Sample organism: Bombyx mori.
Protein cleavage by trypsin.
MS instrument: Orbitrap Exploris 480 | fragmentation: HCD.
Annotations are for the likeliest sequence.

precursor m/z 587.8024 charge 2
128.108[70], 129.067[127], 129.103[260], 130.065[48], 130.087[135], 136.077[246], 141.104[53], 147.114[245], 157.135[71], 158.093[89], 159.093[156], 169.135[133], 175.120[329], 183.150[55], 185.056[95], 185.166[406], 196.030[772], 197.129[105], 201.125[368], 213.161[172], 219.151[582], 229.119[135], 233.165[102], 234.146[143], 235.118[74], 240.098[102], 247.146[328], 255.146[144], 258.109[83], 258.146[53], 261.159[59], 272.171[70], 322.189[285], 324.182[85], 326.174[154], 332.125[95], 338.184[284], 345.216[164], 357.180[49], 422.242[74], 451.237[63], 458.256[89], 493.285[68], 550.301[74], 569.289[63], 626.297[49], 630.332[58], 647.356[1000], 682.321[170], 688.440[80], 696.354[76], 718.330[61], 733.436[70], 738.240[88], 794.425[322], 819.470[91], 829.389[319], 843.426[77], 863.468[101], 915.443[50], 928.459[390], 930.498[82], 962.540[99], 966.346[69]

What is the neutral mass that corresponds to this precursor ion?
That works out to 1173.590 Da: (m/z − 1.00728) × 2.

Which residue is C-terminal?
R = arginine.

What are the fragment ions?
219.151 a2 | 928.459 y7 | 175.120 y1 | 247.146 b2 | 829.389 y6 | 338.184 y2 | 136.077 Imm-Y | 682.321 y5 | 158.093 y1-NH3 | 493.285 b4

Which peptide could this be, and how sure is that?
FVVFTQDYR
Estimated confidence: 0.99

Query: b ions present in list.
b2 and b4.

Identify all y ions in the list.
y1, y2, y5, y6 and y7.